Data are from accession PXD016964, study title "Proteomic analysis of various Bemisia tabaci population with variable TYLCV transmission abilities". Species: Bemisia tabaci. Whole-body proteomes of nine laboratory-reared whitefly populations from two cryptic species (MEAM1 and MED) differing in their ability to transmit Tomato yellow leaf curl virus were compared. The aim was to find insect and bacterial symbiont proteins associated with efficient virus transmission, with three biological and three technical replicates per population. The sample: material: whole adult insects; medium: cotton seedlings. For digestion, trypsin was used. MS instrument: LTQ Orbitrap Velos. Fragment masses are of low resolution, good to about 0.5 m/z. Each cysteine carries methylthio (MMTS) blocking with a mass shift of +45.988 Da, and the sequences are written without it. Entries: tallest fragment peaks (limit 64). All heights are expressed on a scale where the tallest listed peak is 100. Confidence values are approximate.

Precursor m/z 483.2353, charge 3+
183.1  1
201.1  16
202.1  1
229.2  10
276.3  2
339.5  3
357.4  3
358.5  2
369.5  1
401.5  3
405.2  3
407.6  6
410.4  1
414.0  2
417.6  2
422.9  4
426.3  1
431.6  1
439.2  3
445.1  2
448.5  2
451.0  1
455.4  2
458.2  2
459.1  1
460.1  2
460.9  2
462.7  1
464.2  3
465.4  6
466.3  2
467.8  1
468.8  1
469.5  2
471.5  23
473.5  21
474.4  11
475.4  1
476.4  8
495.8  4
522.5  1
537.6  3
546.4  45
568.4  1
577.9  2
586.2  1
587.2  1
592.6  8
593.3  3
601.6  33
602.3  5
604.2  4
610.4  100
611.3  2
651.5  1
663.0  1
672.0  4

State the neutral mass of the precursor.
By the relation M = (m/z − 1.00728) × 3, M is 1446.684 Da.

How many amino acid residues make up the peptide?
Residues: 12.

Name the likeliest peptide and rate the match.
1. DLQTKEEQAEEK: 0.99

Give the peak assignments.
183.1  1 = n/a
201.1  16 = a2
202.1  1 = n/a
229.2  10 = b2
276.3  2 = n/a
339.5  3 = n/a
357.4  3 = b3
358.5  2 = n/a
369.5  1 = n/a
401.5  3 = n/a
405.2  3 = y3
407.6  6 = n/a
410.4  1 = n/a
414.0  2 = n/a
417.6  2 = n/a
422.9  4 = n/a
426.3  1 = n/a
431.6  1 = n/a
439.2  3 = n/a
445.1  2 = n/a
448.5  2 = n/a
451.0  1 = n/a
455.4  2 = n/a
458.2  2 = n/a
459.1  1 = n/a
460.1  2 = n/a
460.9  2 = n/a
462.7  1 = n/a
464.2  3 = n/a
465.4  6 = n/a
466.3  2 = n/a
467.8  1 = n/a
468.8  1 = n/a
469.5  2 = n/a
471.5  23 = n/a
473.5  21 = n/a
474.4  11 = n/a
475.4  1 = n/a
476.4  8 = y4
495.8  4 = y8^2
522.5  1 = n/a
537.6  3 = n/a
546.4  45 = y9^2
568.4  1 = n/a
577.9  2 = n/a
586.2  1 = n/a
587.2  1 = n/a
592.6  8 = n/a
593.3  3 = n/a
601.6  33 = y10-H2O^2
602.3  5 = n/a
604.2  4 = y5
610.4  100 = y10^2
611.3  2 = n/a
651.5  1 = n/a
663.0  1 = n/a
672.0  4 = n/a

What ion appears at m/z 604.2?
The m/z 604.2 peak is y5, meaning the last 5 residues (QAEEK), charge 1+.

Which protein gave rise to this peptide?
Myosin heavy chain, non-muscle (BEMITA_LOCUS4363, A0A9P0CAJ2), residues 1578 to 1589.